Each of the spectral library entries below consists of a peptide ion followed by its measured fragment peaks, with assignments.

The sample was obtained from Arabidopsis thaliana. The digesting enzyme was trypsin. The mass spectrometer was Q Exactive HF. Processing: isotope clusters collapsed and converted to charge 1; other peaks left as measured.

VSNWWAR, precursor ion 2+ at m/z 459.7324
70.066|4.5
72.081|100.0 (Imm-V)
74.061|1.2
79.014|1.1
84.081|2.3
86.097|26.3
87.056|14.6 (Imm-N)
101.352|2.1
101.359|1.8
102.056|1.3
120.081|9.5
129.102|4.8
130.065|1.7
130.086|2.1
136.076|6.6
141.102|4.0
147.113|6.2
159.092|5.5 (Imm-W)
159.113|26.0 (a2)
169.096|4.1 (b2-H2O)
173.128|41.0
175.105|1.1
175.119|13.1 (y1)
187.108|54.0 (b2)
199.180|1.2
201.123|12.0
202.082|2.5 (SN internal)
215.102|13.0
215.138|1.8
219.149|3.7
223.107|15.3
223.657|1.8
246.132|3.9
246.156|12.8 (y2)
260.197|2.4
273.135|4.4
283.141|2.2 (b3-H2O)
301.153|1.1 (b3)
327.129|1.5
333.192|2.1
349.655|4.7
358.169|4.4 (y5-NH3(2+))
388.158|1.4 (SNW internal)
401.683|1.6 (y6-NH3(2+))
415.210|1.6 (y3-NH3)
432.233|28.1 (y3)
442.203|1.3
451.218|6.7 (prec-NH3(2+))
505.276|1.5
588.369|2.3
605.337|4.4
606.323|5.9
618.313|23.0 (y4)
669.341|5.3
671.310|2.2
699.406|1.4
705.393|8.7
715.326|1.6 (y5-NH3)
717.416|11.9
732.356|31.3 (y5)
801.377|3.6 (y6-H2O)
802.356|4.7 (y6-NH3)
819.387|40.8 (y6)
830.365|1.2
Est. probability: 99%

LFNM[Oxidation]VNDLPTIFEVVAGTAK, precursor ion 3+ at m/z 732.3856
171.113|14.7 (VA internal)
181.097|23.9 (PT-H2O internal)
199.107|17.8 (PT internal)
201.123|5.8 (y2-NH3)
218.149|6.9 (y2)
221.153|3.1
230.078|4.7 (ND internal)
233.165|16.3 (a2)
249.123|6.3 (FE-CO internal)
261.160|9.3 (b2)
262.085|6.4 (NM[Oxidation] internal)
270.181|32.9 (VVA internal)
277.118|14.0 (FE internal)
284.160|6.0
284.197|6.1
294.180|10.7 (LPT-H2O internal)
312.190|5.5 (LPT internal)
319.196|5.0 (y3)
341.218|5.3
355.269|6.4
358.208|4.9 (y4-H2O)
361.152|8.1 (NM[Oxidation]V internal)
375.203|6.3 (b3)
376.222|26.2 (y4)
383.264|48.4
409.153|6.2 (FNM[Oxidation] internal)
429.246|4.7 (y5-H2O)
447.257|34.1 (y5)
454.303|13.9
468.351|7.2
496.349|12.1
522.238|13.3 (b4)
539.392|5.1
546.325|42.5 (y6)
567.384|6.7
590.222|8.0
614.824|3.2
621.307|12.5 (b5)
645.393|45.9 (y7)
669.332|8.4
677.384|6.2
710.389|5.9
715.099|5.5
727.359|6.0
735.351|4.5 (b6)
774.434|46.8 (y8)
833.357|9.4 (b7-NH3)
850.373|44.8 (b7)
881.436|4.9
921.504|100.0 (y9)
946.427|18.9 (b8-NH3)
962.468|5.3
963.457|24.9 (b8)
964.474|9.8
1034.593|16.5 (y10)
1035.571|9.8
1135.636|13.7 (y11)
1143.538|16.6
1145.585|5.1
1161.553|8.2 (b10)
1214.680|4.1 (y12-H2O)
1214.689|10.8
1232.690|44.4 (y12)
1256.623|12.4 (b11-H2O)
Est. probability: 99%

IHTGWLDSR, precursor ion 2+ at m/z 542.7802
84.081|2.5
86.097|11.5 (Imm-L/I)
88.040|1.5 (Imm-D)
110.071|23.1 (Imm-H)
120.081|1.7
129.102|7.0
136.076|2.3
147.112|3.9
158.093|1.3 (y1-NH3)
159.091|1.0 (Imm-W)
166.061|50.0
175.119|5.4 (y1)
178.133|2.8
185.056|1.2
202.082|1.6
207.160|1.7
213.050|1.2
222.914|1.4
223.155|19.0 (a2)
230.077|7.4
234.123|22.8
239.114|11.7 (HT internal)
245.124|1.7 (y2-NH3)
251.150|98.4 (b2)
262.151|85.5 (y2)
290.162|3.3
334.186|3.7 (b3-H2O)
345.155|1.1 (TGW internal)
352.198|12.4 (b3)
377.177|3.3 (y3)
490.261|3.4 (y4)
511.767|1.0
524.755|1.0
525.263|1.4
676.339|4.7 (y5)
692.313|7.2
710.323|5.5
733.363|34.6 (y6)
754.376|1.4
755.377|3.7
805.395|7.4 (b7-H2O)
816.399|10.5 (y7-H2O)
817.384|3.1 (y7-NH3)
823.404|4.8 (b7)
834.410|100.0 (y7)
844.389|1.7
953.458|52.8 (y8-H2O)
971.468|53.8 (y8)
1066.541|43.2
1084.547|19.3 (prec)
Est. probability: 99%

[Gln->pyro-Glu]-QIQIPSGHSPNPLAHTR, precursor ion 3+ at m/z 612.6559
129.066|1.4
129.103|1.7
136.076|1.5
147.113|2.0
175.120|2.4 (y1)
197.129|8.2 (a2)
214.155|1.9 (IQ-CO internal)
217.083|1.5
225.098|1.2 (HS internal)
225.123|8.3 (b2)
230.078|1.1
242.150|3.4 (IQ internal)
244.165|1.3
245.075|1.5
276.166|1.4 (y2)
282.121|1.6 (SGH internal)
325.188|4.3 (a3)
351.176|3.5
353.182|62.0 (b3)
360.103|3.5
371.156|3.8
379.173|4.4 (PSGH internal)
383.239|1.4
413.225|3.2 (y3)
438.271|2.5 (a4)
442.190|1.8
448.193|4.6
453.250|1.2 (y8(2+))
456.251|1.5
466.204|8.5 (PSGHS internal)
466.269|1.6 (b4)
484.263|8.5 (y4)
583.359|1.9
666.357|1.2
678.297|1.2
694.401|13.8 (y6)
712.399|3.7
753.389|5.2
783.435|5.7
808.437|1.1 (y7)
854.475|1.9
859.448|1.2
887.453|2.0
905.496|23.0 (y8)
958.473|1.1
981.501|1.9
992.528|10.2 (y9)
1026.522|2.4
1083.545|1.6
1109.500|1.2
1111.575|2.5 (y10-H2O)
1129.586|3.2 (y10)
1142.558|2.5 (b11)
1151.568|1.8
1186.607|6.5 (y11)
1206.613|6.2
1255.629|3.1 (y12-H2O)
1265.614|1.2
1273.641|7.3 (y12)
1334.666|4.6
1352.679|26.1
1370.693|100.0 (y13)
1465.759|1.6 (y14-H2O)
1483.775|7.4 (y14)
Est. probability: 99%